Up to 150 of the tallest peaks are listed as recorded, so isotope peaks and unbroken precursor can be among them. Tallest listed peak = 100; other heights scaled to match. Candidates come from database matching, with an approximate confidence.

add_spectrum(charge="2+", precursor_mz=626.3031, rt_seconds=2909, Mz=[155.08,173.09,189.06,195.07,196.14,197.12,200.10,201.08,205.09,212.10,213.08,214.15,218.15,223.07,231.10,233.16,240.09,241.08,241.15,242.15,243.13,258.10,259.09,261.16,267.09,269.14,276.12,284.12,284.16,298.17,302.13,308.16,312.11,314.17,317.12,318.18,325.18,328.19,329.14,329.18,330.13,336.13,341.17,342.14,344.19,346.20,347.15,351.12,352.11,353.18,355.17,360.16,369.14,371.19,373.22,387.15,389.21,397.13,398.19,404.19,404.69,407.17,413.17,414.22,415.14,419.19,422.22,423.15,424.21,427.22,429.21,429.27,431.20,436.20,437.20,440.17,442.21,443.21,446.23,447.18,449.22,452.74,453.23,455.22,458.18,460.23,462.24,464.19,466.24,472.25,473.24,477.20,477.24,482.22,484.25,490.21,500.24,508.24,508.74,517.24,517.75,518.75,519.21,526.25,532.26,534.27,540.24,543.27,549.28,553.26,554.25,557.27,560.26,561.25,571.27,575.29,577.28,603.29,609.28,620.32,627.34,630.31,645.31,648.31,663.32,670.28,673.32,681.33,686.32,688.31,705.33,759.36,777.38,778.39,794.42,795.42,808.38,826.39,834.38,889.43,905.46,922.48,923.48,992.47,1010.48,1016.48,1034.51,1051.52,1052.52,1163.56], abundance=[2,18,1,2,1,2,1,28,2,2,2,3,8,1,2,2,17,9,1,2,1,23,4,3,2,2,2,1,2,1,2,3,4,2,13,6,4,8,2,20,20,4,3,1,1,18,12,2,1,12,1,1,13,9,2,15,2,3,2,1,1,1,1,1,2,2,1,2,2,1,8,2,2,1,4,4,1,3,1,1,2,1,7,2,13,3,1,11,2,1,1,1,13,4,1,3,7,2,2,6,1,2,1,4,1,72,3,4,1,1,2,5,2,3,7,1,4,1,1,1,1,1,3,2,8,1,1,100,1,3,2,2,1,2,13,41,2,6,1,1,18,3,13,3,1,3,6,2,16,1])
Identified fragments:
y2 +AK 218.15
y3 +Q 346.20
y4 +M 477.24
y5 +G 534.27
y6 +F 681.33
y6²⁺ 341.17
y7 +L 794.42
y8 +Q 922.48
y9 +E 1051.52
b2 +AE 201.08
b3 +E 330.13
b4 +Q 458.18
b5 +L 571.27
y3-H2O 328.19
y3-NH3 329.18
y5-NH3 517.24
y7-NH3 777.38
y8-NH3 905.46
y8-NH3²⁺ 453.23
y9-NH3 1034.51
b3-H2O 312.11
b4-H2O 440.17
b5-H2O 553.26
b5-NH3 554.25
a2 173.09
a3 302.13
a5 543.27
internal EE-CO 231.10
internal EE-H2O 241.08
internal QL 242.15
internal EE 259.09
internal GMQ 317.12
internal LFG 318.18
internal FGM 336.13
internal EQL 371.19
internal QLF 389.21
internal QLFG 446.23
internal LFGM 449.22
internal FGMQ 464.19
Interpretation: AEEQLFGMQAK, almost certain
Formula: C54H86N14O18S; Monoisotopic mass: 1250.5965 Da; Error: -3.9 ppm; Cleavages seen: 8 of 10; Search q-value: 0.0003; Species: Pseudomonas phage; Neutral mass: 1250.592 Da; Order taken from the database: A1-E2, A10-K11

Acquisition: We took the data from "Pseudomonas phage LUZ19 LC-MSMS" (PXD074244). Organism: Pseudomonas phage LUZ19. Digestion enzyme: trypsin. Which instrument? impact II.